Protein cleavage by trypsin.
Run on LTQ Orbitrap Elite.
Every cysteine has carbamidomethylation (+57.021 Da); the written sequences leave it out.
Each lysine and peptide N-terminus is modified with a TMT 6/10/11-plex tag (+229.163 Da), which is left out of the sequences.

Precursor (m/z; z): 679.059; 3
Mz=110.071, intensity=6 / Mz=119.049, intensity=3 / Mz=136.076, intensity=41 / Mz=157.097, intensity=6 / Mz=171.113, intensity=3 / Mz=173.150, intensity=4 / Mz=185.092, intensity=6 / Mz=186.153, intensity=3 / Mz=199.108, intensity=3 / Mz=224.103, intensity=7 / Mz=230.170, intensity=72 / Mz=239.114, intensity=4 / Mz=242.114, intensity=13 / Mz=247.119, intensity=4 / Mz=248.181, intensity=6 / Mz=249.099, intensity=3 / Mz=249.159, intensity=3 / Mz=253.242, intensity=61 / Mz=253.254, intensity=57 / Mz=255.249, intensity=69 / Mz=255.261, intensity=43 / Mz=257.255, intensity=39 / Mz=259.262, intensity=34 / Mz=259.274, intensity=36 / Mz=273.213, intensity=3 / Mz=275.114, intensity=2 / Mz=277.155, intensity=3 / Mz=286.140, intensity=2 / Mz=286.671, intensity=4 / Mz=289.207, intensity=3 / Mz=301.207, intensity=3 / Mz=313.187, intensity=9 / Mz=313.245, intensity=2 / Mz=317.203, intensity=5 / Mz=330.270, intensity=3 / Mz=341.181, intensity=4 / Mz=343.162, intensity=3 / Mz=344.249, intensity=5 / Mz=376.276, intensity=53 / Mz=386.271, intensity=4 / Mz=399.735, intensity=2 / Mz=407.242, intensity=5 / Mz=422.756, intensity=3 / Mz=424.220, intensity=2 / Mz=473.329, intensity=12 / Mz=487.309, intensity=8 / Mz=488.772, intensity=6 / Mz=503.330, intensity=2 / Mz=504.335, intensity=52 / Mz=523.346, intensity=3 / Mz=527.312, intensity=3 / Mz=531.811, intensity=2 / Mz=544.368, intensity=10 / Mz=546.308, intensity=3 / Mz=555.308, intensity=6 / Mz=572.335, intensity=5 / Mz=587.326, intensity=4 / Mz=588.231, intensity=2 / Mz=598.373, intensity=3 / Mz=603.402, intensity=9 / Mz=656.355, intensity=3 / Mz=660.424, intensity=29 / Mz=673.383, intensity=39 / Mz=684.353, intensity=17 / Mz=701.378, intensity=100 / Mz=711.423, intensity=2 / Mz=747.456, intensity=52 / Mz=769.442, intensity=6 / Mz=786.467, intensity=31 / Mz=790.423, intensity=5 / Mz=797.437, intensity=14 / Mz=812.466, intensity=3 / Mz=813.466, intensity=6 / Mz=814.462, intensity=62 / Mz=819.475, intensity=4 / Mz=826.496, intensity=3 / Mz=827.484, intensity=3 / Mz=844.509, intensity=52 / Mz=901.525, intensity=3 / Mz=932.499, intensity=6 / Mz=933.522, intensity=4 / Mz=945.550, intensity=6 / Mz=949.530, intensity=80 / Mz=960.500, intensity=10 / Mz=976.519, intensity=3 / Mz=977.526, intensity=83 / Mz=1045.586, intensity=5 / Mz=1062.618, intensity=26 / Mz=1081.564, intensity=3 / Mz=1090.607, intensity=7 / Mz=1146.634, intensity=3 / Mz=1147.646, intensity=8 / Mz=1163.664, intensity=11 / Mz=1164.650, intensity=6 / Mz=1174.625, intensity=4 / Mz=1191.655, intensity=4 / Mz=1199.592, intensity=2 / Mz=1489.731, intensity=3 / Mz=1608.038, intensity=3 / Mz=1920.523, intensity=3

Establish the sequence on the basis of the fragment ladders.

The neutral mass is 2034.155 Da for the 3+ precursor at m/z 679.059.

y-ion series, C-terminus onward, starting at 19.018 (water plus a proton):
y1 376.276: +357.258 = K(+229.16)
y2 504.335: +128.059 = Q
y3 603.402: +99.067 = V
y4 660.424: +57.022 = G
y5 747.456: +87.032 = S
y6 844.509: +97.053 = P
y7 945.550: +101.041 = T
Difference between MH+ and the last y ion: 1089.61 = a stretch that the mass alone does not identify

b ladder (N-terminus first), start = proton (1.007):
b1 386.271: +385.264 = R with the terminal +229.16
b(n) 572.335: +186.064 = a gap that may be W, or A + D, or E + G (this step gives no order)
b(n) 701.378: +129.043 = E
b(n) 814.462: +113.084 = L/I
b(n) 977.526: +163.064 = Y
b(n) 1090.607: +113.081 = L/I
b(n) 1191.655: +101.048 = T

The steps fix R{186.064}ELYLTPSGVQK, where a mass stands for residues that they leave open. L is written for L/I.

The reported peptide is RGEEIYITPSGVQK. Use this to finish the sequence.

Gap 186.064 -> GE (186.064)
Its calculated mass is 2034.152 Da, and the precursor gives 2034.155.

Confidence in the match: almost certain
Identified fragments: 376.276 y1, 504.335 y2, 603.402 y3, 660.424 y4, 747.456 y5, 844.509 y6, 422.756 y6^2, 945.550 y7, 386.271 b1, 572.335 b3, 286.671 b3^2, 701.378 b4, 814.462 b5, 977.526 b6, 1090.607 b7, 1191.655 b8, 487.309 y2-NH3, 826.496 y6-H2O, 827.484 y6-NH3, 555.308 b3-NH3, 684.353 b4-NH3, 797.437 b5-NH3, 960.500 b6-NH3, 1174.625 b8-NH3, 587.326 b8-H2O^2, 786.467 a5, 949.530 a6, 1062.618 a7, 1163.664 a8, 673.383 p-NH3^3, 157.097 internal-GV, 171.113 internal-TP-CO, 185.092 internal-PS, 199.108 internal-TP, 224.103 internal-PSG-H2O, 242.114 internal-PSG, 249.159 internal-IY-CO, 277.155 internal-IY, 286.140 internal-TPS, 341.181 internal-PSGV, 343.162 internal-TPSG, 136.076 Imm-Y, 230.170 cleaved tag